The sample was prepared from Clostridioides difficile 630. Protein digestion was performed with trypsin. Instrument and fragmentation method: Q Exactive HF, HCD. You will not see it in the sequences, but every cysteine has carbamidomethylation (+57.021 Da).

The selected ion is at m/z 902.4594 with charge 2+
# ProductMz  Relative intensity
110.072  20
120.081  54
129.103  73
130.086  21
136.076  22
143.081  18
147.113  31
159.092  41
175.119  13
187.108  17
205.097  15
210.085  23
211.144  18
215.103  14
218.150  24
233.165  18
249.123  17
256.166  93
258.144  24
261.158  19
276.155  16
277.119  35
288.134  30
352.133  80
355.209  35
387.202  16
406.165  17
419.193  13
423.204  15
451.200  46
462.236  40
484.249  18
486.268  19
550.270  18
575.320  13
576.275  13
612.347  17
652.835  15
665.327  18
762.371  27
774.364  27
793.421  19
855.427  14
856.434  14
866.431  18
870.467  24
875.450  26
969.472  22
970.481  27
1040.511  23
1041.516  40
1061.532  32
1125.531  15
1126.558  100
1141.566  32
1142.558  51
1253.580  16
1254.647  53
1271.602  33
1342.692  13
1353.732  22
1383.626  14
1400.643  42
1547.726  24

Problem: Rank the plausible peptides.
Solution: GFM(+15.99)VVKPYGYALWEK
Assignment confidence: secure
Competing matches: none close

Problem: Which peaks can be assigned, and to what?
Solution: immonium F 120.081, y1-H2O 129.103, y1-NH3 130.086, immonium Y 136.076, y1 147.113, immonium W 159.092, b2 205.097, y2-H2O 258.144, y2 276.155, b3-CH4SO 288.134, b3 352.133, b4-CH4SO 387.202, a4 423.204, b4 451.200, y3 462.236, b5 550.270, y4 575.320, internal-PYGYAL 665.327, y7 866.431, prec-CH4SO++ 870.467, y9 1126.558, y10 1254.647, b12 1342.692, y11 1353.732